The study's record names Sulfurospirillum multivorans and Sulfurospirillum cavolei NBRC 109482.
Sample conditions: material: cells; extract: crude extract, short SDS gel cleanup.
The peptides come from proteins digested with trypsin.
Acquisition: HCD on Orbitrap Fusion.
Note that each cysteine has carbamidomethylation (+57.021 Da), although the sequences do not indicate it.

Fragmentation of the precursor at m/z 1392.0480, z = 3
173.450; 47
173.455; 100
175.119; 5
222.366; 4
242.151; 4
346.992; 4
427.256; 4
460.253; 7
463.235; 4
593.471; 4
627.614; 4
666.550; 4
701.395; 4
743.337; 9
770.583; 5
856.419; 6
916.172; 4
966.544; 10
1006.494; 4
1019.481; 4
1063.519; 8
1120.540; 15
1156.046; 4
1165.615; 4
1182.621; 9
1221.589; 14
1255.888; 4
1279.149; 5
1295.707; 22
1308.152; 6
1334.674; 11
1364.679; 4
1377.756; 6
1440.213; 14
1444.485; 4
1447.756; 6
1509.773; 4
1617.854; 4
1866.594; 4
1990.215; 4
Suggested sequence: MVALTHSLLSELPPSFAQDIYDQGILLTGGSSMLQGLDR - 90%
Mods: none; Chemical formula: C184H297N47O59S2; Matched intensity: 36%; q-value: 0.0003; From protein: Cell shape-determining protein MreB (mreB2, A0AA86AP75); Protein positions: 258-296; Taxon: Sulfurospirillum multivorans; Precursor neutral mass: 4173.122 Da; Order taken from the database: M1-L9, S10-E11, P13-Q23, G24-I25, S31-M33, L34-Q35, G36-D38
Identified fragments: 1295.707 = b12, 1120.540 = y11, 1440.213 = y27^2, 1221.589 = y12, 1334.674 = y13, 966.544 = b9, 1182.621 = b11, 1063.519 = y10, 460.253 = y4, 1447.756 = y14, 175.119 = y1, 1279.149 = b23^2, 701.395 = y6, 1006.494 = y9, 1617.854 = y16